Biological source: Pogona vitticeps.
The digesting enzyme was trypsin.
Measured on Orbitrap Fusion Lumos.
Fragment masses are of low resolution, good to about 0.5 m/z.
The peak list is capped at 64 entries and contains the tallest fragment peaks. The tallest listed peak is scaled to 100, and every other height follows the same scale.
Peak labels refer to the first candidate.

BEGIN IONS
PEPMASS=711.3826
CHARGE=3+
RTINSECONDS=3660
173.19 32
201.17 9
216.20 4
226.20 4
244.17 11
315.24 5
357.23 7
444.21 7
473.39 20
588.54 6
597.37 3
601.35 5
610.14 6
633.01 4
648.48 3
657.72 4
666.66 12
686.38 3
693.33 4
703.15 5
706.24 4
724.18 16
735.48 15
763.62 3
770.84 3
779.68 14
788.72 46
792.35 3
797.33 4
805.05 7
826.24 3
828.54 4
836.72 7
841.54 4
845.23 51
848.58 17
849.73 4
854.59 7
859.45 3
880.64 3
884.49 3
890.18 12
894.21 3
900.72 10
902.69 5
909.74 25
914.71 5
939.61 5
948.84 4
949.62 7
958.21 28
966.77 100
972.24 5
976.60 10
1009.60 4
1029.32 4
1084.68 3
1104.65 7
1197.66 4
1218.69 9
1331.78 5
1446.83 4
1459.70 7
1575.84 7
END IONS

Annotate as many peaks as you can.
473.39 y4, 735.48 y6, 848.58 y7, 976.60 y8, 1104.65 y9, 1218.69 y10, 610.14 y10²⁺, 1331.78 y11, 666.66 y11²⁺, 1446.83 y12, 724.18 y12²⁺, 1575.84 y13, 788.72 y13²⁺, 845.23 y14²⁺, 909.74 y15²⁺, 966.77 y16²⁺, 201.17 b2, 315.24 b3, 444.21 b4, 686.38 b6, 779.68 y13-H2O²⁺, 900.72 y15-H2O²⁺, 173.19 a2, 849.73 y7 13C

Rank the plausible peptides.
{"SINEIEDLNQKIFDLRGK": "high"}

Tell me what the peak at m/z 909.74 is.
The m/z 909.74 peak is y15²⁺, meaning the last 15 residues (EIEDLNQKIFDLRGK), charge 2+.

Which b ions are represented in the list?
b2, b3, b4 and b6.